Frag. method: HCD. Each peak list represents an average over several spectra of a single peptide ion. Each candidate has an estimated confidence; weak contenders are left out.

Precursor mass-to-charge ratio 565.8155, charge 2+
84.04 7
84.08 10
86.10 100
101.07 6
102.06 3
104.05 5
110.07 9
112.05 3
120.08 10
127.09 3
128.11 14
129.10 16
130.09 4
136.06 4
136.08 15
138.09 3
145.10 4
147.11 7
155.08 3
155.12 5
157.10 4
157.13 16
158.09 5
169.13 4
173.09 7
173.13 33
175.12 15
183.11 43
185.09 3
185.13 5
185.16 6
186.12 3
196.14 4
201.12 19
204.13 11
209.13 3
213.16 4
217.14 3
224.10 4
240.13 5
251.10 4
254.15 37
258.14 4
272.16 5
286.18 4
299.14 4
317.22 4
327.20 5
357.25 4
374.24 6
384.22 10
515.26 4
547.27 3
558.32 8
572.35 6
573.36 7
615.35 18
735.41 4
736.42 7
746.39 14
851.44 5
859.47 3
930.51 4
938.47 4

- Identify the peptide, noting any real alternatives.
  - VTAIMGPSGIGK | confident

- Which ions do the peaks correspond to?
  147.11 y1, 204.13 y2, 317.22 y3, 374.24 y4, 558.32 y6, 615.35 y7, 746.39 y8, 859.47 y9, 930.51 y10, 201.12 b2, 272.16 b3, 129.10 y1-H2O, 130.09 y1-NH3, 186.12 y2-H2O, 183.11 b2-H2O, 254.15 b3-H2O, 173.13 a2, 127.09 int GP-CO, 145.10 int TA-CO, 155.08 int GP, 157.10 int PS-CO, 157.13 int AI-CO, 173.09 int TA, 185.09 int PS, 185.13 int AI, 240.13 int SGI-H2O, 258.14 int SGI, 286.18 int TAI, 299.14 int GPSG, 84.08 imm K-NH3, 86.10 imm L/I, 104.05 imm M

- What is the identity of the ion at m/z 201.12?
  The m/z 201.12 peak is b2, meaning the first 2 residues (VT), charge 1+.